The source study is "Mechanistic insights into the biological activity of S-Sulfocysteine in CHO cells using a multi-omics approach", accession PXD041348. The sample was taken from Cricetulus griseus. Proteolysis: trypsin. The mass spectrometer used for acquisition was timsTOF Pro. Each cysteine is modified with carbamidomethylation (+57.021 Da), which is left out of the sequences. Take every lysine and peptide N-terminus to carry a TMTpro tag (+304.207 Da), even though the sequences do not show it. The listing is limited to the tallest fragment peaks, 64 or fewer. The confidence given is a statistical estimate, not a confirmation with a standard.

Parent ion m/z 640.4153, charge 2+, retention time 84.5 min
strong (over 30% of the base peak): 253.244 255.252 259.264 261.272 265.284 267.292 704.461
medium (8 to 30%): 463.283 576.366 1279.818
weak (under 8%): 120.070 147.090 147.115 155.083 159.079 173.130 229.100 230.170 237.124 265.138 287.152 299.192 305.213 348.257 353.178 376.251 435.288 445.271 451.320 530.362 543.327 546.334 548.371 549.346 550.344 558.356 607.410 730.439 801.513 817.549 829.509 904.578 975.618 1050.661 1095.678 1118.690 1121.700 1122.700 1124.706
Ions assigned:
- 704.461: y4
- 1279.818: precursor
- 576.366: b3
- 463.283: b2
- 548.371: a3
- 451.320: y1
- 376.251: b1
- 904.578: y6
- 829.509: b6
- 730.439: b5
- 558.356: b3-H2O
- 607.410: y3
- 817.549: y5
- 801.513: a6
- 348.257: a1
- 435.288: a2
- 305.213: whole tag
- 445.271: b2-H2O
Suggested sequence: ASLPGVK [high]
Molecular formula: C46[13C]14H104N10[15N]4O15; Matched intensity: 17%; Bond coverage: 6 of 6; Observed mass: 1278.816 Da; Residues whose order the peaks leave open: none